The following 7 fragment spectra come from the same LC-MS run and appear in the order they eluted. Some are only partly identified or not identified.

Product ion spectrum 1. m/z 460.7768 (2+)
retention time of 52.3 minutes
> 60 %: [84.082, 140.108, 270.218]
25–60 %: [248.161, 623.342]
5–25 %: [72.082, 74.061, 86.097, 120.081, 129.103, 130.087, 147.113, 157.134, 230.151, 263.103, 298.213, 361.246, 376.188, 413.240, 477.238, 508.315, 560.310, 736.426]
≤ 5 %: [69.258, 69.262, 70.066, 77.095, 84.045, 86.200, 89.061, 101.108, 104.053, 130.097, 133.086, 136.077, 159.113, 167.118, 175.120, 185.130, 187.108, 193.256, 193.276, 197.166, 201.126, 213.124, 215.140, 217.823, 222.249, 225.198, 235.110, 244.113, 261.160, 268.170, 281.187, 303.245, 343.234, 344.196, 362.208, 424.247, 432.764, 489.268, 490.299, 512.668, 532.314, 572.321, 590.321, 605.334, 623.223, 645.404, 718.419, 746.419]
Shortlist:
* K[+56.0262]IDFLTK [75%]
* [+56.0262]-KIDFLTK [15%]
The fragments leave the site open.
From protein: Prefoldin subunit 5 (PFDN5, Q99471)
Fragment annotation for the leading candidate: a2 at 270.218 | imm. K-NH3 at 84.082 | y5 at 623.342 | y2 at 248.161 | y6 at 736.426 | y1 at 147.113 | y1-H2O at 129.103 | a1 at 157.134 | imm. L/I at 86.097 | internal-IDF at 376.188 | b3 at 413.240 | y4 at 508.315 | y1-NH3 at 130.087 | y3 at 361.246 | b2 at 298.213 | internal-DF at 263.103 | y2-H2O at 230.151 | b4 at 560.310 | imm. F at 120.081 | imm. T at 74.061 | internal-DFLT at 477.238 | a4 at 532.314 | y5-H2O at 605.334 | internal-DF-CO at 235.110 | internal-LT at 215.140 | internal-FL at 261.160 | b2-NH3 at 281.187 | y4-H2O at 490.299 | imm. K at 101.108 | y6-H2O at 718.419 | internal-FLT at 362.208 | y3-H2O at 343.234 | internal-FLT-H2O at 344.196

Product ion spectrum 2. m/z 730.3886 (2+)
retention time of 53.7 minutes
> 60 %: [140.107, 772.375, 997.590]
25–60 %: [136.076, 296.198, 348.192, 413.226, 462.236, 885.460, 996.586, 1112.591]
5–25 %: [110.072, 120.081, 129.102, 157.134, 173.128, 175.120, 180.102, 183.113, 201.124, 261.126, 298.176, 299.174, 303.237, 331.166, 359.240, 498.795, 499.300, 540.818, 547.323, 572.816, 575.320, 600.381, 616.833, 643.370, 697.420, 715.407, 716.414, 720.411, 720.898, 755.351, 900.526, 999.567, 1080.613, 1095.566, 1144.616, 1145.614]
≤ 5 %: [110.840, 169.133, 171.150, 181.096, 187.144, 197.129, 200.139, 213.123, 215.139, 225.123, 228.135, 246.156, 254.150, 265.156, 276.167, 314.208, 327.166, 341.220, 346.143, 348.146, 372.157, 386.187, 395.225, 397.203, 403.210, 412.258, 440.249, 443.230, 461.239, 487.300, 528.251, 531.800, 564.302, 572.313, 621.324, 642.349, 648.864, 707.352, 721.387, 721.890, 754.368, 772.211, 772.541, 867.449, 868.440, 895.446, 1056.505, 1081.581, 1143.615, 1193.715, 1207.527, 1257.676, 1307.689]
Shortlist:
* YK[+56.0262]NILPFDHTR [90%]
PTMs: propionylation on K2
Calculated mass: 1458.7619 Da
From protein: Tyrosine-protein phosphatase non-receptor type 11 (PTPN11, Q06124)
Fragment annotation: y6 at 772.375 | y9 at 1112.591 | imm. Y at 136.076 | b3 at 462.236 | y7 at 885.460 | b2 at 348.192 | y3 at 413.226 | y1 at 175.120 | b4 at 575.320 | internal-K[+56.0262]N at 299.174 | y6-NH3 at 755.351 | a4 at 547.323 | y9-NH3 at 1095.566 | imm. H at 110.072 | b2-NH3 at 331.166 | imm. F at 120.081 | internal-K[+56.0262]NI at 412.258 | internal-NI at 228.135 | internal-NIL at 341.220 | internal-NI-CO at 200.139 | y4 at 528.251 | y7-H2O at 867.449 | y7^2 at 443.230 | precursor-H2O^2 M+1 at 721.890 | precursor-H2O^2 at 721.387 | y10^2 at 648.864 | y7-NH3 at 868.440 | y6-H2O at 754.368 | y2 at 276.167

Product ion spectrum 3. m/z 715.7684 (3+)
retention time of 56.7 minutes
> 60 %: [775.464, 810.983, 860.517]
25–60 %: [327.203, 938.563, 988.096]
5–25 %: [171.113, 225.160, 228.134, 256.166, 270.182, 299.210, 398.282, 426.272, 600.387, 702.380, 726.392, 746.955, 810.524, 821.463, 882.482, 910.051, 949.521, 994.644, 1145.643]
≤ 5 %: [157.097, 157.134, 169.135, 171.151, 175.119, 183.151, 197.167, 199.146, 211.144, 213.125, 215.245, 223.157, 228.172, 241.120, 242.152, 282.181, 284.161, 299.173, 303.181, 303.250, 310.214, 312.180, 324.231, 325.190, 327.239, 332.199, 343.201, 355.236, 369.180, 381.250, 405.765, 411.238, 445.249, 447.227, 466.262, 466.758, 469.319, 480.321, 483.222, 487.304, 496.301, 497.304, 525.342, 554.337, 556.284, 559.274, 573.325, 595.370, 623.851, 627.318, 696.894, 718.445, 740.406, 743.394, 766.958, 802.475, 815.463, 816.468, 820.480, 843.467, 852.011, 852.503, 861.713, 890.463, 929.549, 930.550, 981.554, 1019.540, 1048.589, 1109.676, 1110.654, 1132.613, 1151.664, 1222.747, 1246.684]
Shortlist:
* AVVGVVAGGGRIDK[+56.0262]PILK[+56.0262]AGR [90%]
PTMs: propionylation on K14 and propionylation on K18
Calculated mass: 2144.2794 Da
From protein: Large ribosomal subunit protein uL2 (RPL8, P62917)
Fragment annotation: y16^2 at 860.517 | y15^2 at 810.983 | y14^2 at 775.464 | y18^2 at 938.563 | b4 at 327.203 | y19^2 at 988.096 | b2 at 171.113 | b5 at 426.272 | y8 at 994.644 | y7 at 810.524 | y17^2 at 910.051 | internal-K[+56.0262]A at 256.166 | y13^2 at 746.955 | a4 at 299.210 | internal-VAG at 228.134 | b3 at 270.182 | y5 at 600.387 | y1 at 175.119 | b6 at 525.342 | y12^2 at 718.445 | y9 at 1109.676 | internal-PI at 211.144 | internal-K[+56.0262]P at 282.181 | internal-VG at 157.097 | internal-VVGV at 355.236 | y4 at 487.304 | y7^2 at 405.765 | internal-VV-CO at 171.151 | internal-PIL at 324.231 | y3 at 303.181 | y10 at 1222.747 | b13 at 1151.664 | internal-VV at 199.146 | y14-NH3^2 at 766.958 | internal-K[+56.0262]A-CO at 228.172 | y15-NH3^2 at 802.475 | y16-NH3^2 at 852.011 | internal-PI-CO at 183.151 | y18-H2O^2 at 929.549

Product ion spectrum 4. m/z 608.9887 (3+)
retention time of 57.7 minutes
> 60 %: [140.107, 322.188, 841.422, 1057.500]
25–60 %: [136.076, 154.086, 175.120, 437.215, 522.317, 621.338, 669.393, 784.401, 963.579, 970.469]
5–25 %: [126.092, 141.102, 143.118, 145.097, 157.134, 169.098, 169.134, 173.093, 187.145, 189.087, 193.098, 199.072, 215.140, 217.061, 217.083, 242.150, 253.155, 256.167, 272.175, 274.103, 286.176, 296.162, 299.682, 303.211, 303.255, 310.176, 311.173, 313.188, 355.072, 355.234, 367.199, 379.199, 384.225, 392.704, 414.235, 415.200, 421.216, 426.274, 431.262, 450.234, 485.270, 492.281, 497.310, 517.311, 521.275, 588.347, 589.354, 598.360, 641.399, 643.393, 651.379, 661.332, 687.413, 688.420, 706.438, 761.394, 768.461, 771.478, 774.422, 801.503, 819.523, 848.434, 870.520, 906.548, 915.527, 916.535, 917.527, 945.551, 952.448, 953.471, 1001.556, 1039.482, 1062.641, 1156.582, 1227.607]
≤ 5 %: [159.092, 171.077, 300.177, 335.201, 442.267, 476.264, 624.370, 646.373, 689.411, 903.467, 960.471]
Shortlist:
* TAIQK[+56.0262]AVSEGYK[+56.0262]DFR [90%]
PTMs: propionylation on K5 and propionylation on K12
Calculated mass: 1823.9418 Da
From protein: Cytidine deaminase (CDA, P32320)
Fragment annotation: y6 at 841.422 | y8 at 1057.500 | y2 at 322.188 | y4 at 621.338 | b6 at 669.393 | y3 at 437.215 | imm. Y at 136.076 | y7 at 970.469 | y1 at 175.120 | y5 at 784.401 | b5 at 598.360 | a2 at 145.097 | b5^2 at 299.682 | b2 at 173.093 | internal-QK[+56.0262] at 313.188 | b6-H2O at 651.379 | internal-SE at 217.083 | internal-IQ at 242.150 | internal-QK[+56.0262]A at 384.225 | b7 at 768.461 | internal-SE-CO at 189.087 | y8-H2O at 1039.482 | y5^2 at 392.704 | internal-IQK[+56.0262] at 426.274 | internal-AIQK[+56.0262] at 497.310 | internal-SE-H2O at 199.072 | y4^2 at 311.173 | b4 at 414.235 | b3 at 286.176 | y10 at 1227.607 | y7-H2O at 952.448 | internal-K[+56.0262]A at 256.167 | y12-H2O^2 at 761.394 | internal-K[+56.0262]AV at 355.234 | internal-SEG at 274.103 | y6^2 at 421.216 | a6 at 641.399 | b6^2 at 335.201 | internal-K[+56.0262]AVS at 442.267

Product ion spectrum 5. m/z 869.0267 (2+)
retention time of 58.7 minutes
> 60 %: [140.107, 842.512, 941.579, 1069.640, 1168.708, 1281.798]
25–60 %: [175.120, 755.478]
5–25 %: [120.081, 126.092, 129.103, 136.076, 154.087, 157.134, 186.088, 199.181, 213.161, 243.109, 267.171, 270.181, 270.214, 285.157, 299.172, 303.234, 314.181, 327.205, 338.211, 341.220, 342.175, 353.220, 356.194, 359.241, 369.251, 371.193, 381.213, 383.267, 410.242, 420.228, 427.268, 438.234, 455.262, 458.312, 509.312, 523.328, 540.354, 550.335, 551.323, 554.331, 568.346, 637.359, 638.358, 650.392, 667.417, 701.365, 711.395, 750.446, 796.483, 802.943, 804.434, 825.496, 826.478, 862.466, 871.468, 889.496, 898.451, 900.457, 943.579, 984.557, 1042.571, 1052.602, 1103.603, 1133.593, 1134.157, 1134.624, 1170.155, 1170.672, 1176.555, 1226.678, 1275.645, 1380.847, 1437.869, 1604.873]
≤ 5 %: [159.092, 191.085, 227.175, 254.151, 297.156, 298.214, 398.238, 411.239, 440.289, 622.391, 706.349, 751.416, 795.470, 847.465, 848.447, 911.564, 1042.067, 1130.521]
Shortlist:
* LGQGVLVQVSPSLVK[+56.0262]R picked at isotope +1 [90%]
PTMs: propionylation on K15
Calculated mass: 1735.0356 Da
From protein: Exosome complex component RRP4 (EXOSC2, Q13868)
Fragment annotation: y9 at 1069.640 | y7 at 842.512 | y11 at 1281.798 | y10 at 1168.708 | y8 at 941.579 | y6 at 755.478 | y1 at 175.120 | a5 at 427.268 | b4 at 356.194 | internal-GVL at 270.181 | b5-NH3 at 438.234 | b5 at 455.262 | y9-NH3 at 1052.602 | y13 at 1437.869 | b6 at 568.346 | b3 at 299.172 | internal-VSPS at 371.193 | a6 at 540.354 | internal-GQ at 186.088 | internal-GVLV at 369.251 | y2 at 359.241 | internal-VQV at 327.205 | internal-GQG at 243.109 | b7-NH3 at 650.392 | y12 at 1380.847 | b6-H2O at 550.335 | b7 at 667.417 | internal-VL at 213.161 | internal-LVQ at 341.220 | internal-QGV at 285.157 | b6-NH3 at 551.323 | y3 at 458.312 | b8 at 795.470 | internal-VLVQ at 440.289 | internal-QGVL at 398.238

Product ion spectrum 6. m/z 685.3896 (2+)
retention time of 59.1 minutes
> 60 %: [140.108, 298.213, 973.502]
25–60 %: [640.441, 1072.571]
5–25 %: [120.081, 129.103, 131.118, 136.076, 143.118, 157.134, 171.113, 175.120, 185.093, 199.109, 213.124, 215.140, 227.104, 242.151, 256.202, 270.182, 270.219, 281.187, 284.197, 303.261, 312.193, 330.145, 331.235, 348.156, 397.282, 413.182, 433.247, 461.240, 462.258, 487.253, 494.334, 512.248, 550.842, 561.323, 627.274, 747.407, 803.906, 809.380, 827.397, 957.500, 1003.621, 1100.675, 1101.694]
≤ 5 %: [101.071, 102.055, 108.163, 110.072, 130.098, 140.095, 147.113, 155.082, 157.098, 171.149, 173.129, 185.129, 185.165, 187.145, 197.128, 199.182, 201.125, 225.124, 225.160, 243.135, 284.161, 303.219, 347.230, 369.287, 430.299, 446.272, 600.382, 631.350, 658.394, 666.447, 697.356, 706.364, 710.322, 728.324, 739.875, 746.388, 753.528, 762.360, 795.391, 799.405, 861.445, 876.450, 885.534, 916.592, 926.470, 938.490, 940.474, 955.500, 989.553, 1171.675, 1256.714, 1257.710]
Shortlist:
* LK[+56.0262]VPEWVDTVK [90%]
PTMs: propionylation on K2
Calculated mass: 1368.7653 Da
From protein: Small ribosomal subunit protein eS19 (RPS19, P39019)
Fragment annotation: b2 at 298.213 | y8 at 973.502 | y9 at 1072.571 | b3 at 397.282 | b5^2 at 312.193 | b2-NH3 at 281.187 | y6 at 747.407 | internal-PEW at 413.182 | y1-H2O at 129.103 | y4 at 462.258 | y8^2 at 487.253 | internal-VPEW at 512.248 | b4 at 494.334 | y5 at 561.323 | a2 at 270.219 | internal-PEWVDT at 728.324 | y1 at 147.113 | y7 at 876.450 | y3 at 347.230 | a3 at 369.287 | imm. E at 102.055 | y8-H2O at 955.500

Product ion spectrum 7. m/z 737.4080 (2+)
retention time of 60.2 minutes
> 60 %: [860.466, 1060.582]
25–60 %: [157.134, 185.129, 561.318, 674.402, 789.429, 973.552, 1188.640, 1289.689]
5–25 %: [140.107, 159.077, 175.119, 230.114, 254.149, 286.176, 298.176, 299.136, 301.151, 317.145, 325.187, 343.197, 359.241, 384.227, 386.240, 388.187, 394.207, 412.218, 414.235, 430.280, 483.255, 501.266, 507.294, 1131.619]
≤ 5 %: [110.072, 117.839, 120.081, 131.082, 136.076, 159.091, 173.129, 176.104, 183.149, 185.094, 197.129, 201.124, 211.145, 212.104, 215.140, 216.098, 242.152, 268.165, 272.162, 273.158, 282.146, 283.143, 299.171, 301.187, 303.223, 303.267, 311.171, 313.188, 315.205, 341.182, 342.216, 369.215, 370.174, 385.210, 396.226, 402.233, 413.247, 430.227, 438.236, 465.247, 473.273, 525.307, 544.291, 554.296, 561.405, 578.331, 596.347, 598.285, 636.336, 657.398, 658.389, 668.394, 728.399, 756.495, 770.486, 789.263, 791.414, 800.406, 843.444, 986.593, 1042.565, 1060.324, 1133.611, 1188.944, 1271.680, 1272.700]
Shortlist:
* AITGASLADIMAK[+56.0262]R [90%]
PTMs: propionylation on K13
Calculated mass: 1472.8021 Da
From protein: Large ribosomal subunit protein eL24 (RPL24, P83731)
Fragment annotation: y7 at 860.466 | y9 at 1060.582 | y6 at 789.429 | a2 at 157.134 | y5 at 674.402 | y8 at 973.552 | y11 at 1188.640 | y12 at 1289.689 | b2 at 185.129 | y4 at 561.318 | y1 at 175.119 | y10 at 1131.619 | internal-TGA at 230.114 | y3 at 430.280 | internal-TG at 159.077 | b6-H2O at 483.255 | b4-H2O at 325.187 | y2 at 359.241 | b3 at 286.176 | b6 at 501.266 | b4 at 343.197 | b5 at 414.235 | internal-ITG-H2O at 254.149 | internal-TGAS at 317.145 | a5 at 386.240 | internal-IT at 215.140 | b5-H2O at 396.226 | internal-SL at 201.124 | y12-H2O at 1271.680 | internal-SL-CO at 173.129 | y9-H2O at 1042.565 | precursor-H2O^2 at 728.399 | internal-ITG at 272.162 | y7-NH3 at 843.444 | a6 at 473.273 | internal-TGA-H2O at 212.104 | internal-GAS at 216.098 | a4 at 315.205 | internal-TG-CO at 131.082 | y3-NH3 at 413.247 | b3-H2O at 268.165 | y2-NH3 at 342.216 | internal-IT-H2O at 197.129 | y4-NH3 at 544.291

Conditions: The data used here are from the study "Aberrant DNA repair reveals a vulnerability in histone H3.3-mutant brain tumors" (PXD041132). The biological material was derived from Homo sapiens. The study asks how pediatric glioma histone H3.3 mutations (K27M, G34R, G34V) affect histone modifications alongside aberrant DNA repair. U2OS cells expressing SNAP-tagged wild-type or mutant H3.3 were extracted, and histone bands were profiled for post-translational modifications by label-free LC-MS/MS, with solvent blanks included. Total extracts run on SDS-PAGE; histone and SNAP-H3.3 bands excised, propionylated, trypsin digested, C8 StageTip cleaned; C18 nanoLC 50-min gradient, Q Exactive HF DDA top10. Recorded for this sample: strain: U2OS; material: cells (histone gel bands from total extract). Proteolysis was carried out with trypsin. Acquisition: HCD on Q Exactive HF.